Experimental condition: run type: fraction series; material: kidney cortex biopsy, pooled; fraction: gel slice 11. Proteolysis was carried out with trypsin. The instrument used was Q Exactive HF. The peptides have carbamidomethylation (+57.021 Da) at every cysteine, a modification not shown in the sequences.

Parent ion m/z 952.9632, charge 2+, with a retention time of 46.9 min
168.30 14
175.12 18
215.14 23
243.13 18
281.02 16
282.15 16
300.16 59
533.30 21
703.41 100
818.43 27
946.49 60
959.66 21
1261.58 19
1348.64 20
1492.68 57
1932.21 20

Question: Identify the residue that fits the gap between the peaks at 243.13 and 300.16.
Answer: Observed 57.03, residue mass 57.02, matched to glycine (G).

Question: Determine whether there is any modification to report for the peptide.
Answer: No, none.

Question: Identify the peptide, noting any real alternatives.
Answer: LEGLGSSEADQDGLASTVR (99%)

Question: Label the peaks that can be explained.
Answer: y_1 = 175.12; a_2 = 215.14; b_2 = 243.13; b_3-H2O = 282.15; b_3 = 300.16; y_5 = 533.30; y_7 = 703.41; y_8 = 818.43; y_9 = 946.49; y_12 = 1261.58; y_13 = 1348.64; y_15 = 1492.68